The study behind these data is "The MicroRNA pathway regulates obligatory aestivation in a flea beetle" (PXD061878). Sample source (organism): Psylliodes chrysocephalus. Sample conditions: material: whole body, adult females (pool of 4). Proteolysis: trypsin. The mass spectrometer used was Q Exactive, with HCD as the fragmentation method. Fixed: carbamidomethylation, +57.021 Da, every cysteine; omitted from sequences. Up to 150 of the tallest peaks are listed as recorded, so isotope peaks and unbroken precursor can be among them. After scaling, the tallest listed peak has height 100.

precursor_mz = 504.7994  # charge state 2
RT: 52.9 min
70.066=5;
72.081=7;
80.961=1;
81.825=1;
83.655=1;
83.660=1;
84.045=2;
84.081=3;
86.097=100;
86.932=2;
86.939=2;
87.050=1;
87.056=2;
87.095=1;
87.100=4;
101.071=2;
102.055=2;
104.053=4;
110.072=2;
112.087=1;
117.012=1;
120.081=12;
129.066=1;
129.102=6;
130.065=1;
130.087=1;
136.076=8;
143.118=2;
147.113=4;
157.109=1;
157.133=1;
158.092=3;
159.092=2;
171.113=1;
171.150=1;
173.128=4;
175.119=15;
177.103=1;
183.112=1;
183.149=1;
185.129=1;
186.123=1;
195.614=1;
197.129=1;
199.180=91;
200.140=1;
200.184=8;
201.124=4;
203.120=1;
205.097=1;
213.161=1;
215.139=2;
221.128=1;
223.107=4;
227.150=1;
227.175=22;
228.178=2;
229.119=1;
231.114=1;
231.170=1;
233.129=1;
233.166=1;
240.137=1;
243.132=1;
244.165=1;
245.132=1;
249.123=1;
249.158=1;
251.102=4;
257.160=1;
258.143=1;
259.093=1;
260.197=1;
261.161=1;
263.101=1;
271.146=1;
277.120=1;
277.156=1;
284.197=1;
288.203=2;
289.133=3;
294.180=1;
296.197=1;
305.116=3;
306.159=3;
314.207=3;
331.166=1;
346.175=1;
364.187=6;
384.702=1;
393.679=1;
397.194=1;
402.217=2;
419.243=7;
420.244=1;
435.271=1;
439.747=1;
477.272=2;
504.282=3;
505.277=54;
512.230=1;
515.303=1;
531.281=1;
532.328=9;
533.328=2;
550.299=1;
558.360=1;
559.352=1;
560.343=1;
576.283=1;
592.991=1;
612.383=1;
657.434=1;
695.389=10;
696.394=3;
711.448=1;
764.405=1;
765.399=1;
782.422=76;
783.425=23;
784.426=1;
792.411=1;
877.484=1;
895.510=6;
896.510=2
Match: LISYLLMR 99%
Modified residues: none | Elemental formula: C47H81N11O11S | Calculated mass: 1007.5838 Da | Mass error: +0.5 ppm | Matched intensity: 73% | Bond coverage: 7 of 7 | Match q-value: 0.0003 | Precursor neutral mass: 1007.584 Da | Stretches of unproven order: none
Annotated peaks: 86.097 imm L/I | 104.053 imm M | 112.087 imm R-NH3 | 136.076 imm Y | 157.109 y1-H2O | 158.092 y1-NH3 | 173.128 int(IS-CO) | 175.119 y1 | 183.112 int(IS-H2O) | 199.180 a2 | 200.184 a2 isotope | 201.124 int(IS) | 223.107 int(SY-CO) | 227.175 b2 | 228.178 b2 isotope | 245.132 int(LM) | 249.158 int(YL-CO) | 251.102 int(SY) | 277.156 int(YL) | 289.133 y2-NH3 | 296.197 b3-H2O | 306.159 y2 | 314.207 b3 | 346.175 int(ISY-H2O) | 364.187 int(ISY) | 402.217 y3-NH3 | 419.243 y3 | 420.244 y3 isotope | 439.747 y7-NH3++ | 477.272 b4 | 515.303 y4-NH3 | 532.328 y4 | 533.328 y4 isotope | 695.389 y5 | 696.394 y5 isotope | 764.405 y6-H2O | 765.399 y6-NH3 | 782.422 y6 | 783.425 y6 isotope | 784.426 y6 2nd isotope | 895.510 y7 | 896.510 y7 isotope